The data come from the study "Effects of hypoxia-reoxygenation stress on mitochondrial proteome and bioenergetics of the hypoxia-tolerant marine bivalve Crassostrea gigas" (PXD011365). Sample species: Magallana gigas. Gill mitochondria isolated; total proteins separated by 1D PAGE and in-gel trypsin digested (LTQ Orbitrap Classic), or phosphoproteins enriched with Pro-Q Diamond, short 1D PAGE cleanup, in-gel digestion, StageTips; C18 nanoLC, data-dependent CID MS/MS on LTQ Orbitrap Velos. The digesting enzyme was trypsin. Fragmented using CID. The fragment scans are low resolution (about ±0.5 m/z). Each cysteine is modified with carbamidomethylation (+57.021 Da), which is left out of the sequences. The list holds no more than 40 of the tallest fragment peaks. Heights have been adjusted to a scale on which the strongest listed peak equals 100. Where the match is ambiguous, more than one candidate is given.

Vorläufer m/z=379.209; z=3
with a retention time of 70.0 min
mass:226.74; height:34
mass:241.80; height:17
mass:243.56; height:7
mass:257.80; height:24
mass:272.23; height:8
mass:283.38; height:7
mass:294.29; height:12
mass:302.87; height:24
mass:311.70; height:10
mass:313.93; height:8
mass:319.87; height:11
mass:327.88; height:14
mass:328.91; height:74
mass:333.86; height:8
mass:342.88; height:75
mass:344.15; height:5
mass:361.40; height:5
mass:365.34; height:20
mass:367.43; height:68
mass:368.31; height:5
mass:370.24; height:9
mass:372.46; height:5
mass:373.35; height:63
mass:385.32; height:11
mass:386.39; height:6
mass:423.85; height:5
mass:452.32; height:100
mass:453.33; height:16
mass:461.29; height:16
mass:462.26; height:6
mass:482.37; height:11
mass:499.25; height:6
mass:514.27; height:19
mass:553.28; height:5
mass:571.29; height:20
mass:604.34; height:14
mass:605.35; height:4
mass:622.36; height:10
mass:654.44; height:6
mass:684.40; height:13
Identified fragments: 226.74 -> y4²⁺, 257.80 -> b4²⁺, 272.23 -> b2, 283.38 -> y5²⁺, 294.29 -> y2, 302.87 -> y6-H2O²⁺, 311.70 -> y6²⁺, 333.86 -> b6-H2O²⁺, 342.88 -> b6²⁺, 365.34 -> y3, 373.35 -> precursor-H2O³⁺, 385.32 -> b3, 423.85 -> y8-H2O²⁺, 452.32 -> y4, 453.33 -> y4 M+1, 514.27 -> b4, 553.28 -> b5-H2O, 571.29 -> b5, 604.34 -> y6-H2O, 622.36 -> y6, 684.40 -> b6
Proposed peptide: DRLEGLSAFK
Est. probability: 0.99
PTMs: none
Chemical formula: C50H82N14O16
Monoisotopic mass: 1134.6033 Da
Share of listed intensity explained: 64%
Bond coverage: 7 of 9
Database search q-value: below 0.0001